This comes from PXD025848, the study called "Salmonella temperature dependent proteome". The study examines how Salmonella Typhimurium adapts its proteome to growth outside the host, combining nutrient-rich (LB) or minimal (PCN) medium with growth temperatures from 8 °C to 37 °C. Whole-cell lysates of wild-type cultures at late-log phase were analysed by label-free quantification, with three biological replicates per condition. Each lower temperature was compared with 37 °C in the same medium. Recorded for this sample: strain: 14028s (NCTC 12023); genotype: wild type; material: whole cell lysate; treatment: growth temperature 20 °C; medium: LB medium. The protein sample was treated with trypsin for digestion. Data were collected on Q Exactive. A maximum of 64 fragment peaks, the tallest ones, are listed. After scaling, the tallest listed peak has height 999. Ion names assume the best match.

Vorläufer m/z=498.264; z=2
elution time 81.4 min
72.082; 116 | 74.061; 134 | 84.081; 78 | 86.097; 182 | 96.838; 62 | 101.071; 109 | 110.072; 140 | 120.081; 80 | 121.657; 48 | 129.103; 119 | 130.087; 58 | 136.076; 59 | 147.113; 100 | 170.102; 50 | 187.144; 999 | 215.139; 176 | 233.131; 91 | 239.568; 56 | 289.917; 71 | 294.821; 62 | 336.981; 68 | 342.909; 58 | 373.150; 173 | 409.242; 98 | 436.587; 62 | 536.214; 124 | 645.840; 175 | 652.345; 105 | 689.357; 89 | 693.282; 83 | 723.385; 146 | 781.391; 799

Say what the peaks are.
72.082 V immonium, 74.061 a1+, 84.081 K-NH3 immonium, 86.097 L/I immonium, 129.103 y1-H2O+, 130.087 y1-NH3+, 136.076 Y immonium, 147.113 y1+, 187.144 a2+, 215.139 b2+, 373.150 EGW internal, 409.242 y3+, 536.214 EGWY internal, 652.345 y5+, 781.391 y6+

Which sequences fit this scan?
TIEGWYVK, probability 95%